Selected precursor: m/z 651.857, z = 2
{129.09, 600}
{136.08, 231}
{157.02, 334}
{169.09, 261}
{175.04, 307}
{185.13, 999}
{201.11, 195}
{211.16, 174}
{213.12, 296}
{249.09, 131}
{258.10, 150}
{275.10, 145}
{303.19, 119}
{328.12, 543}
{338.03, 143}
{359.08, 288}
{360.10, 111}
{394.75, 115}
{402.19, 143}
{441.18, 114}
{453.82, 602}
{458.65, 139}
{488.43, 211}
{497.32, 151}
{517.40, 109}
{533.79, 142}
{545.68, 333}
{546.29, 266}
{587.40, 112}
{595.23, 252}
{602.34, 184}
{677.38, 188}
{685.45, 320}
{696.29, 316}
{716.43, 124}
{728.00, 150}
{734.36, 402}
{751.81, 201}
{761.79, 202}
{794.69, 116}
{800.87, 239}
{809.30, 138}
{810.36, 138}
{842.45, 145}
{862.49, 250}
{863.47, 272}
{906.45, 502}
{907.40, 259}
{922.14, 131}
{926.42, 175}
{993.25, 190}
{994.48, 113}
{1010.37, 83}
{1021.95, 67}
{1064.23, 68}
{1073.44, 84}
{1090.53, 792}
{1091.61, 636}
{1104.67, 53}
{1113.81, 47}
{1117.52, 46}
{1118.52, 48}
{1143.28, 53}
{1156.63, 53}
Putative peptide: VIPSPIQTEYR
Estimated probability: 99%
Share of listed intensity explained: 43%
Cleavages seen: 8 of 10
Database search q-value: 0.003
Order taken from the database: Q7-E9
Peaks accounted for:
{129.09, 600} = ?
{136.08, 231} = Imm-Y
{157.02, 334} = y1-18
{169.09, 261} = ?
{175.04, 307} = y1
{185.13, 999} = a2
{201.11, 195} = ?
{211.16, 174} = ?
{213.12, 296} = b2
{249.09, 131} = ?
{258.10, 150} = ?
{275.10, 145} = ?
{303.19, 119} = ?
{328.12, 543} = ?
{338.03, 143} = y2
{359.08, 288} = ?
{360.10, 111} = ?
{394.75, 115} = ?
{402.19, 143} = ?
{441.18, 114} = ?
{453.82, 602} = y7^2+
{458.65, 139} = ?
{488.43, 211} = ?
{497.32, 151} = y8^2+
{517.40, 109} = ?
{533.79, 142} = ?
{545.68, 333} = y9^2+
{546.29, 266} = ?
{587.40, 112} = ?
{595.23, 252} = ?
{602.34, 184} = y10^2+
{677.38, 188} = ?
{685.45, 320} = ?
{696.29, 316} = y5
{716.43, 124} = ?
{728.00, 150} = ?
{734.36, 402} = ?
{751.81, 201} = ?
{761.79, 202} = ?
{794.69, 116} = ?
{800.87, 239} = ?
{809.30, 138} = y6
{810.36, 138} = ?
{842.45, 145} = ?
{862.49, 250} = ?
{863.47, 272} = ?
{906.45, 502} = y7
{907.40, 259} = y7 isotope
{922.14, 131} = ?
{926.42, 175} = ?
{993.25, 190} = ?
{994.48, 113} = ?
{1010.37, 83} = ?
{1021.95, 67} = ?
{1064.23, 68} = ?
{1073.44, 84} = ?
{1090.53, 792} = y9
{1091.61, 636} = y9 isotope
{1104.67, 53} = ?
{1113.81, 47} = ?
{1117.52, 46} = ?
{1118.52, 48} = ?
{1143.28, 53} = ?
{1156.63, 53} = ?

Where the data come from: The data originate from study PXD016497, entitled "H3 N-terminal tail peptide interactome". Sample source (organism): Xenopus laevis. Sample details: material: egg extract; extract: biotinylated H3.3 N-terminal tail peptide pull-down, streptavidin beads. Enzyme used for proteolysis: trypsin. Instrument = Orbitrap Fusion; fragmentation = HCD. The fragment scans are low resolution (about ±0.5 m/z).